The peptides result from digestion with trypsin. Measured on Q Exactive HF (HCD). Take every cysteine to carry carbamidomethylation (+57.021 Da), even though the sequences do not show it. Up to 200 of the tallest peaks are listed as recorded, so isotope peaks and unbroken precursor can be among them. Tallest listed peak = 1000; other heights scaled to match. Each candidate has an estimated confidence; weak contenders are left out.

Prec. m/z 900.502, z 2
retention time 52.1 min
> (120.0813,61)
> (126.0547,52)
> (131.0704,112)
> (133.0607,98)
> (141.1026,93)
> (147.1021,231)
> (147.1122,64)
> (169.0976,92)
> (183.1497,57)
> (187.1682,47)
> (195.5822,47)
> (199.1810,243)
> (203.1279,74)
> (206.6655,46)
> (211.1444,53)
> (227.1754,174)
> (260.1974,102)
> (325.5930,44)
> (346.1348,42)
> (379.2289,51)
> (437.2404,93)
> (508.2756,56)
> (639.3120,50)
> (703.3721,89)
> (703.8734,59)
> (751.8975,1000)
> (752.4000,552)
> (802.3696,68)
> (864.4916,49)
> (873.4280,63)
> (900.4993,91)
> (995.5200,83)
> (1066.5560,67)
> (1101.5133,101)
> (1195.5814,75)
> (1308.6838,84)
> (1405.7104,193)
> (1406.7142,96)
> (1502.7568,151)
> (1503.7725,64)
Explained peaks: 147.1122 y1+ +K, 260.1974 y2+ +L, 995.5200 y9+, 1066.5560 y10+ +A, 1308.6838 y12+ +LE, 703.3721 y13++ +P, 751.8975 y14++ +P, 227.1754 b2+ +LI, 199.1810 a2+, 900.4993 p++, 141.1026 int AP-CO, 169.0976 int AP, 183.1497 int PL-CO, 211.1444 int PL, 437.2404 int PPLE, 508.2756 int PPLEA, 639.3120 int PPLEAM, 703.8734 y13++ 13C, 752.4000 y14++ 13C
Top candidate: LIAPPLEAMYALDAALK (prob. 0.99)
Intensity explained: 64% | Backbone bonds with an ion: 8 of 16 | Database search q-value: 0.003 | Cleavage: one end was not made by the enzyme | Residues the ladder does not order: L6-E7, M9-A15